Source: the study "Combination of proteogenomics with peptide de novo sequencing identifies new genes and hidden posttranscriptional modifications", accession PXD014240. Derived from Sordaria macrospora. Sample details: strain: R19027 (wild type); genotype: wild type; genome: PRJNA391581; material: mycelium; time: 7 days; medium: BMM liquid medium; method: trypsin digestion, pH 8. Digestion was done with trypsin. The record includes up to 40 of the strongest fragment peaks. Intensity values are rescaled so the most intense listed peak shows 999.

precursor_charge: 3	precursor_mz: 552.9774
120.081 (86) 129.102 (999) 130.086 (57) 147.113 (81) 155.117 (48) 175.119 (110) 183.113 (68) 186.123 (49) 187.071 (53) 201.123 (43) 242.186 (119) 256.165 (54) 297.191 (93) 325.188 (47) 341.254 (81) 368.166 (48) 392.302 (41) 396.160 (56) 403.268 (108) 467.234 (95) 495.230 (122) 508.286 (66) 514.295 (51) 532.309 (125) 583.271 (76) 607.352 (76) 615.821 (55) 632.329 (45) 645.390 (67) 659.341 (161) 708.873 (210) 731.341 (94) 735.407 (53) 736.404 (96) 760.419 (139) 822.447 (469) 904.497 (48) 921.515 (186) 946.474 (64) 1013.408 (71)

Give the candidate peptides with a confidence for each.
LKVSGGGHVSQVYAVR (99%)

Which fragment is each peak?
| m/z | ion |
|---|---|
| 175.119 | y1+ |
| 242.186 | b2+ |
| 341.254 | b3+ |
| 508.286 | y4+ |
| 607.352 | y5+ |
| 735.407 | y6+ |
| 736.404 | b8+ |
| 822.447 | y7+ |
| 904.497 | b10-H2O+ |
| 921.515 | y8+ |

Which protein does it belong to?
40S ribosomal protein S16 (SMACR_04917, A0A8S8ZN42), residues 66 to 81.

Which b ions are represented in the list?
b2, b3 and b8.

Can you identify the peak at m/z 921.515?
The ion y8+ gives the peak at m/z 921.515; it corresponds to the last 8 residues (VSQVYAVR), charge 1+.

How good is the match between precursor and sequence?
Against the calculated m/z of 552.9775, the error is -0.2 ppm.